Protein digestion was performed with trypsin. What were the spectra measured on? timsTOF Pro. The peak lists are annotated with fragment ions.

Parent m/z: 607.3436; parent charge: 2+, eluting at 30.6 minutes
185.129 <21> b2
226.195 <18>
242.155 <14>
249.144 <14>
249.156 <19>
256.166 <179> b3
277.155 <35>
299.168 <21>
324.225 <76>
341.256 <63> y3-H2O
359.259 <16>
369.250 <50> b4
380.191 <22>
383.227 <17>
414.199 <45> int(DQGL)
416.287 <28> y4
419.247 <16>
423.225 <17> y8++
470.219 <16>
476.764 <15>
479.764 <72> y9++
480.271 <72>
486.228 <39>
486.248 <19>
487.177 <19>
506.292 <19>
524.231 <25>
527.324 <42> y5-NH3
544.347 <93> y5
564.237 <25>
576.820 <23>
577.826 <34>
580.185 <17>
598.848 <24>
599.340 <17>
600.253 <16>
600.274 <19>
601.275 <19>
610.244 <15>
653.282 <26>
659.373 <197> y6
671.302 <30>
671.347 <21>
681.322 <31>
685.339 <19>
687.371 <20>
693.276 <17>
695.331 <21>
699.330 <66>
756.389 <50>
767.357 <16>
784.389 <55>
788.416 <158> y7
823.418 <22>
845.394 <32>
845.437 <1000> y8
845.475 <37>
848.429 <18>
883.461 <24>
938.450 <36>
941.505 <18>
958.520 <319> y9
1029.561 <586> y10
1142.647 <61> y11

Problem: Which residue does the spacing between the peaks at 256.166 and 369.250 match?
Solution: The spacing comes out at 113.084. That corresponds to leucine or isoleucine (L/I), residue mass 113.084.

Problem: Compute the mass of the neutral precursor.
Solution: 1212.673 Da, where the mass equals 2 times (m/z − 1.00728).

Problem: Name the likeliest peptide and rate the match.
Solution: AIALGEDQGLVK
Confidence: 99%